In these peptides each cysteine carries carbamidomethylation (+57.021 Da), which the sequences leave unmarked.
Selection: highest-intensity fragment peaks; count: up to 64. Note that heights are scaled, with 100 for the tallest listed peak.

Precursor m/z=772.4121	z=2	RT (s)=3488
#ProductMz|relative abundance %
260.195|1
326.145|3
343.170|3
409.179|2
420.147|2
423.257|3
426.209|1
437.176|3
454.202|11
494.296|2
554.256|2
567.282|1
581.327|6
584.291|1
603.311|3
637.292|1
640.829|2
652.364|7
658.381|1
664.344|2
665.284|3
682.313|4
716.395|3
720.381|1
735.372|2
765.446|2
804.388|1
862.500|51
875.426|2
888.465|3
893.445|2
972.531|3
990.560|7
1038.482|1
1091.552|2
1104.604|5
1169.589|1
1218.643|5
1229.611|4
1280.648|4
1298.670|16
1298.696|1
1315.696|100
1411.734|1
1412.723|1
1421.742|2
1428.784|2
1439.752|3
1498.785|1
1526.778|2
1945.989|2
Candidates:
1) DLPNNQPLASAYIK	99%
PTMs: none
Chemical formula: C69H110N18O22
Theoretical neutral mass: 1542.8042 Da
Matched intensity: 80%
Backbone bonds with an ion: 12 of 13
Observed mass: 1542.810 Da
Residues the ladder does not order: I13-K14
Annotation: 260.195 y2, 326.145 int(PNN), 423.257 y3, 454.202 int(PNNQ), 494.296 y4, 554.256 b5, 581.327 y5, 603.311 int(PLASAY), 652.364 y6, 664.344 int(PNNQPL), 665.284 b6-NH3, 682.313 b6, 765.446 y7, 862.500 y8, 875.426 b8-NH3, 990.560 y9, 1104.604 y10, 1218.643 y11, 1298.670 y12-NH3, 1315.696 y12, 1428.784 y13

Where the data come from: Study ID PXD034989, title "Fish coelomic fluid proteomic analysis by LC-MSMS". The protease used was trypsin. Run on timsTOF Pro.